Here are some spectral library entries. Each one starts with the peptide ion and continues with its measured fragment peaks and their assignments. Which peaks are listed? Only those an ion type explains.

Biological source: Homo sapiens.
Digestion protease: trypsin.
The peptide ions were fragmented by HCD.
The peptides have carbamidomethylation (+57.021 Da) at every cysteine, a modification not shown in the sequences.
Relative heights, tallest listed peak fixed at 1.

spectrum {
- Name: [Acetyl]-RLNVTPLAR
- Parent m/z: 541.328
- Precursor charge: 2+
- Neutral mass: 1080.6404
112.086[0.09] [R-NH3 immonium]
158.092[0.14] [y1-NH3]
175.118[1.00] [y1]
199.118[0.16] [b1]
229.130[0.27] [y2-NH3]
246.159[0.08] [y2]
304.682[0.11] [b5-H2O 2+]
353.208[0.16] [b6-H2O 2+]
439.269[0.17] [y4-NH3]
456.292[0.44] [y4]
532.325[0.32] [prec-H2O 2+]
532.817[0.84] [prec-NH3 2+]
557.337[0.44] [y5]
608.349[0.08] [b5-H2O]
626.362[0.42] [b5]
656.404[0.35] [y6]
753.412[0.11] [y7-NH3]
770.450[0.58] [y7]
808.496[0.11] [a7]
836.499[0.34] [b7]
879.538[0.27] [a8]
883.533[0.53] [y8]
907.535[0.53] [b8]
}
Confidence: 99%

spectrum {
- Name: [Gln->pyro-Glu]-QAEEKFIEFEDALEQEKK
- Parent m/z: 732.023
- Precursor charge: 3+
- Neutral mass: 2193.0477
120.080[0.82] [F immonium]
129.102[0.34] [y1-H2O]
130.086[0.15] [y1-NH3]
147.112[0.26] [y1]
155.081[0.11] [a2]
275.208[0.73] [y2]
277.116[0.16] [int. EF]
392.147[0.16] [int. FED]
423.239[0.32] [y7 2+]
480.749[0.20] [y8 2+]
618.815[0.80] [y10 2+]
628.320[0.19] [y15 3+]
661.348[0.65] [y5]
716.320[0.22] [b6]
774.436[0.86] [y6]
829.406[0.65] [b7]
845.472[0.22] [y7]
958.448[0.99] [b8]
960.482[1.00] [y8]
}
Confidence: 99%

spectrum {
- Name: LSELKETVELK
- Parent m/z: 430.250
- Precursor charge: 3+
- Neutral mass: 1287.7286
102.056[0.09] [E immonium]
129.103[1.00] [y1-H2O]
130.087[0.29] [y1-NH3]
147.113[0.36] [y1]
173.129[0.20] [a2]
183.113[0.05] [b2-H2O]
201.124[0.11] [b2]
242.186[0.09] [y2-H2O]
260.197[0.22] [y2]
312.154[0.08] [b3-H2O]
330.166[0.07] [b3]
371.229[0.11] [y3-H2O]
389.241[0.05] [y3]
589.354[0.07] [y5]
700.384[0.08] [b6]
718.399[0.14] [y6]
846.496[0.11] [y7]
}
Confidence: 99%

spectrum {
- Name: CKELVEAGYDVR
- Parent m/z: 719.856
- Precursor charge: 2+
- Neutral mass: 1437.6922
101.072[0.09] [int. AG-CO]
102.055[0.08] [E immonium]
129.066[0.07] [int. AG]
133.043[0.15] [a1]
136.076[0.16] [Y immonium]
158.093[0.11] [y1-NH3]
175.119[0.51] [y1]
243.133[0.09] [int. EL]
257.162[0.08] [y2-NH3]
271.122[0.20] [b2-H2O]
272.107[0.10] [b2-NH3]
274.188[1.00] [y2]
289.133[0.22] [b2]
400.167[0.07] [b3-H2O]
418.176[0.27] [b3]
531.261[0.10] [b4]
609.295[0.14] [y5]
680.340[0.27] [y6]
809.380[0.36] [y7]
908.447[0.26] [y8]
1021.536[0.24] [y9]
1150.574[0.26] [y10]
}
Confidence: 99%